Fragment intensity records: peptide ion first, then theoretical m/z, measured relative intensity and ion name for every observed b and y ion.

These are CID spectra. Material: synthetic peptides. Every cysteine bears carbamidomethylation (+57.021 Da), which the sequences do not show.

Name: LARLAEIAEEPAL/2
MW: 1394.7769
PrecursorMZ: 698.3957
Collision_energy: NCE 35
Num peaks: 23
203.139 2 y2
300.192 45 y3
341.230 2 b3
429.234 8 y4
454.314 2 b4
484.282 2 b9++
525.351 6 b5
548.803 6 b10++
558.277 4 y5
597.330 15 b11++
606.335 1 y11++
629.314 16 y6
632.848 24 b12++
641.854 7 y12++
654.393 14 b6
742.398 6 y7
767.477 37 b7
838.515 20 b8
871.441 3 y8
967.557 29 b9
1055.562 1 y10
1096.600 100 b10
1264.690 1 b12

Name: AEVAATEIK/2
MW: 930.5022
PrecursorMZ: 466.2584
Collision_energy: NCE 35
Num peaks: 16
147.113 2 y1
201.087 57 b2
260.197 5 y2
300.155 29 b3
366.219 14 y7++
371.193 16 b4
389.239 5 y3
430.740 3 y8++
442.230 10 b5
490.287 18 y4
543.277 4 b6
561.324 31 y5
632.361 72 y6
672.320 3 b7
731.430 100 y7
785.404 6 b8

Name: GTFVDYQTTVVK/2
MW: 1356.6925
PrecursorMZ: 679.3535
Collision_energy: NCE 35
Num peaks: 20
246.181 7 y2
306.145 8 b3
345.250 9 y3
405.213 17 b4
446.297 20 y4
520.240 13 b5
526.785 2 y9++
547.345 21 y5
600.319 63 y10++
650.843 2 y11++
683.304 1 b6
811.362 9 b7
838.467 38 y7
912.410 10 b8
953.494 100 y8
1013.457 6 b9
1052.562 34 y9
1112.526 8 b10
1199.631 5 y10
1211.594 12 b11

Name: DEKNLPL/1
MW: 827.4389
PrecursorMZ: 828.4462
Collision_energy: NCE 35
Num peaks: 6
373.172 2 b3
487.215 7 b4
584.377 6 y5
600.299 100 b5
697.352 6 b6
713.419 15 y6

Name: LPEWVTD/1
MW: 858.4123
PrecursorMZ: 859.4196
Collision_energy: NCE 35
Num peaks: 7
340.187 7 b3
520.240 6 y4
526.266 25 b4
625.334 100 b5
649.283 1 y5
726.382 26 b6
746.336 15 y6

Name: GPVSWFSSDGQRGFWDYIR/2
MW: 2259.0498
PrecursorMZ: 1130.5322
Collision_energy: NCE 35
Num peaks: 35
451.266 55 y3
527.261 3 b5
566.293 4 y4
649.325 23 y10++
674.330 4 b6
706.839 1 y11++
750.355 2 y12++
752.373 6 y5
761.362 2 b7
793.871 4 y13++
847.889 18 b15++
848.394 9 b8
867.405 4 y14++
899.441 3 y6
905.403 1 b16++
956.462 26 y7
960.445 3 y15++
963.421 23 b9
986.934 1 b17++
1003.961 13 y16++
1020.442 2 b10
1043.476 3 b18++
1053.495 8 y17++
1102.021 4 y18++
1112.564 35 y8
1240.622 2 y9
1297.644 100 y10
1304.602 11 b12
1361.623 2 b13
1412.671 2 y11
1508.692 4 b14
1586.735 1 y13
1694.771 4 b15
1809.798 70 b16
1972.861 2 b17

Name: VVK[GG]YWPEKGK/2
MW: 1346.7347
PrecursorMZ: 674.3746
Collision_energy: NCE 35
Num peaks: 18
199.144 1 b2
204.134 4 y2
332.229 11 y3
441.282 27 b3
461.272 3 y4
558.325 70 y5
575.306 100 y8++
601.322 2 b9++
604.345 14 b4
624.840 24 y9++
744.404 34 y6
790.425 32 b5
887.477 2 b6
907.467 59 y7
1016.520 9 b7
1144.615 6 b8
1149.605 14 y8
1201.636 3 b9

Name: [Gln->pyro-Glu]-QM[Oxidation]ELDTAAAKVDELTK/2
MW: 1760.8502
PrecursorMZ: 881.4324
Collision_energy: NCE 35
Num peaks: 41
248.160 2 y2
259.075 10 b2
361.245 14 y3
388.117 42 b3
452.261 3 y8++
487.779 10 y9++
490.287 49 y4
501.201 31 b4
523.298 10 y10++
529.745 7 b10++
573.822 100 y11++
579.279 3 b11++
605.314 36 y5
616.228 16 b5
631.335 24 y12++
636.792 12 b12++
687.877 50 y13++
701.314 12 b13++
704.383 84 y6
717.276 40 b6
752.399 20 y14++
757.856 11 b14++
788.313 38 b7
808.380 25 b15++
825.916 14 y15++
832.477 74 y7
859.350 55 b8
903.515 65 y8
930.387 19 b9
974.552 92 y9
1045.589 47 y10
1058.482 4 b10
1146.636 75 y11
1157.551 16 b11
1261.663 29 y12
1272.578 47 b12
1374.747 6 y13
1401.620 16 b13
1503.790 3 y14
1514.704 5 b14
1615.752 7 b15

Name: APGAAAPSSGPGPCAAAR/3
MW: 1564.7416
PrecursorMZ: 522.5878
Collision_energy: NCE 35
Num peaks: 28
175.119 3 y1
226.119 2 b3
246.156 4 y2
297.156 4 b4
317.193 8 y3
323.160 52 y6++
351.671 1 y7++
368.193 14 b5
388.230 11 y4
400.198 100 y8++
428.708 34 y9++
439.230 41 b6
472.224 2 y10++
536.283 2 b7
548.261 5 y5
564.267 11 y12++
599.785 3 y13++
623.315 2 b8
635.304 2 y14++
645.314 41 y6
670.822 2 y15++
699.333 6 y16++
702.335 17 y7
710.347 8 b9
767.368 11 b10
799.388 4 y8
856.409 2 y9
921.442 5 b12

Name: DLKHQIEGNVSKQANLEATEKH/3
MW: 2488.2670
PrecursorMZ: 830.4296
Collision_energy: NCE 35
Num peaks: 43
284.172 2 y2
357.213 1 b3
413.214 2 y3
494.272 2 b4
514.262 2 y4
567.799 2 b10++
570.786 1 y10++
585.299 6 y5
611.315 1 b11++
622.331 5 b5
634.833 2 y11++
675.362 7 b12++
678.349 6 y12++
714.342 7 y6
727.884 1 y13++
735.415 7 b6
739.392 7 b13++
774.910 7 b14++
784.905 12 y14++
813.416 16 y15++
864.457 8 b7
877.937 10 y16++
888.474 10 b16++
921.479 2 b8
934.479 18 y17++
941.469 7 y8
952.995 13 b17++
988.513 11 b18++
998.508 20 y18++
1012.506 9 y9
1035.522 2 b9
1039.037 9 b19++
1067.038 69 y19++
1103.559 41 b20++
1131.085 3 y20++
1134.590 6 b10
1140.564 6 y10
1167.606 100 b21++
1221.622 3 b11
1268.659 1 y11
1349.717 3 b12
1355.691 3 y12
1548.813 1 b14

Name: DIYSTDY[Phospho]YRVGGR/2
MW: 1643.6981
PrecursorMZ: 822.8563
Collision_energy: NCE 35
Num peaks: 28
289.162 7 y3
354.201 2 y6++
388.230 10 y4
392.182 4 b3
475.716 21 y7++
479.214 2 b4
533.229 4 y8++
544.331 9 y5
580.261 1 b5
583.753 11 y9++
627.269 36 y10++
678.779 2 b10++
695.288 2 b6
707.395 17 y6
708.801 78 y11++
735.800 2 b12++
765.343 100 y12++
938.318 2 b7
950.424 29 y7
1065.451 18 y8
1101.381 1 b8
1166.499 13 y9
1253.531 14 y10
1257.482 3 b9
1356.551 4 b10
1413.572 1 b11
1416.594 3 y11
1470.594 3 b12

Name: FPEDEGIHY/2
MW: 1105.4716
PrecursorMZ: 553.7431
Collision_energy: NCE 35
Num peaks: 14
182.081 1 y1
245.128 7 b2
319.140 10 y2
374.171 3 b3
432.224 2 y3
463.206 34 b8++
480.209 100 y8++
489.246 13 y4
618.288 8 y5
733.315 9 y6
788.346 8 b7
862.358 20 y7
925.405 3 b8
959.411 6 y8

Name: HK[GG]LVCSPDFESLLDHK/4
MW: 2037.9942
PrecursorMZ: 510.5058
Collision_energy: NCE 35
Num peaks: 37
247.148 1 b3++
284.172 4 y2
296.682 13 b4++
313.187 1 y5++
356.703 8 y6++
376.697 16 b5++
380.204 1 b2
399.199 4 y3
400.868 10 y10+++
420.213 10 b6++
421.224 2 y7++
429.879 2 y11+++
443.208 1 b10+++
468.740 2 b7++
472.219 3 b11+++
483.222 48 y12+++
493.288 8 b3
494.759 10 y8++
526.253 4 b8++
552.272 4 y9++
585.951 1 b14+++
592.357 13 b4
599.787 4 b9++
600.798 33 y10++
625.367 4 y5
631.637 3 b15+++
634.652 1 y15+++
644.314 100 y11++
664.309 8 b10++
707.825 5 b11++
712.399 5 y6
724.330 38 y12++
752.387 1 b5
764.367 3 b12++
773.864 3 y13++
820.909 1 b13++
839.419 2 b6